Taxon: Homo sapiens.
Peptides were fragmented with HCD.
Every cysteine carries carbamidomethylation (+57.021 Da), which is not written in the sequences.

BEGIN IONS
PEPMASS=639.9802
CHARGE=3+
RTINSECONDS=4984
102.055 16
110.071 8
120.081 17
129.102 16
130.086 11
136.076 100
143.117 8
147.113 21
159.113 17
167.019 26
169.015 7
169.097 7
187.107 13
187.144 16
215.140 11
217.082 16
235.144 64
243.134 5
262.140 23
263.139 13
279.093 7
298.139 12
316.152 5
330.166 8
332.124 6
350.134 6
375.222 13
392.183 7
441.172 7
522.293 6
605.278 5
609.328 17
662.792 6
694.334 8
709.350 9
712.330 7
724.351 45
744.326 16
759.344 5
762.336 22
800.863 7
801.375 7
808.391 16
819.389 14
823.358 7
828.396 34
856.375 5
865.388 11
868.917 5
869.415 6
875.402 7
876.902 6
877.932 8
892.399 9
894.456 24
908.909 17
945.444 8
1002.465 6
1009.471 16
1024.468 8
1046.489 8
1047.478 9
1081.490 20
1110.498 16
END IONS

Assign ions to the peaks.
y1 +K (147.113); y2 +D (262.140); y3 +L (375.222); y4 +F (522.293); y5 +S (609.328); y6 +D (724.351); y8 +GI (894.456); y15^2 (828.396); y16^2 +V (877.932); b2 +YV (263.139); b7 (808.391); b9 +TD (1024.468); b10 +G (1081.490); y1-H2O (129.102); y1-NH3 (130.086); y15-H2O^2 (819.389); y16-NH3^2 (869.415); a2 (235.144); int VS-CO (159.113); int VS-H2O (169.097); int VS (187.107); int TD (217.082); int IDS-H2O (298.139); int IDS (316.152); int DSF-H2O (332.124); int DSF (350.134); imm(F) (120.081); imm(Y) (136.076)

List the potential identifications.
1. YVSRTSNTDGIDSFLDK (near certain)

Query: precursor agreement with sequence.
Compared with the calculated m/z (639.9778), the error amounts to +3.7 ppm.

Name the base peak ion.
The peak at m/z 136.076 is imm(Y): the immonium ion of tyrosine.

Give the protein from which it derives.
Long-chain fatty acid transport protein 2 (SLC27A2, O14975), residues 181 to 197.